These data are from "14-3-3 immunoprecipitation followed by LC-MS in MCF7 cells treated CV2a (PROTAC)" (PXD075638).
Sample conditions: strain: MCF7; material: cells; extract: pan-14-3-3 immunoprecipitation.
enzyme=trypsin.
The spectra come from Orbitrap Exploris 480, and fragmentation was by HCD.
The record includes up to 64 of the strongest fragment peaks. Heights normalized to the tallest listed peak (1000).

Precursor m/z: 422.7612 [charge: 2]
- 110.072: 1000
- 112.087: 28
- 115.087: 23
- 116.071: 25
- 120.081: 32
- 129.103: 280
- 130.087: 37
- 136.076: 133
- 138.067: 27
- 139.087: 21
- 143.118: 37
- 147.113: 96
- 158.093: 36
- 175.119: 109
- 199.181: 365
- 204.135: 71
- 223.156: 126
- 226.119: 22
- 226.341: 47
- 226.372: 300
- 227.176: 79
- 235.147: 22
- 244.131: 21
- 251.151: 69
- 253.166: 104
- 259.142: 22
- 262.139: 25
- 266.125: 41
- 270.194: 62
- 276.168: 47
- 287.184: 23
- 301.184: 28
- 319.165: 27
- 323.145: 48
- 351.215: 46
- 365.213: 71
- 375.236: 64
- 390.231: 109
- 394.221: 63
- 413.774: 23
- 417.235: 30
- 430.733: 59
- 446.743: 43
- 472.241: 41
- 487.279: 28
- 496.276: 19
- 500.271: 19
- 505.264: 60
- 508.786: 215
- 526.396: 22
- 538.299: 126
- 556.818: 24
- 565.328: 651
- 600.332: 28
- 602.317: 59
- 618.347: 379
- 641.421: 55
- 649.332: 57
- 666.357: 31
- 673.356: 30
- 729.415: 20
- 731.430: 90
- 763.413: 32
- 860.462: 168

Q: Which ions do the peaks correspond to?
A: y1-H2O (129.10), y1-NH3 (130.09), y1 (147.11), a2 (199.18), b2 (227.18), y2-H2O (244.13), y2 (262.14), int(LDKD) (472.24), y4 (505.26), y5-H2O (600.33), y5 (618.35), y6 (731.43)

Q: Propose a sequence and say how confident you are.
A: LILDKDK 0.98
Looks chimeric with: HLRPPQYVTR (3+, m/z 422.91): y1 (175.12), b2 (251.15), y2 (276.17), y3 (375.24), y4 (538.30), y5 (666.36), b6 (729.42), y6 (763.41), y7 (860.46)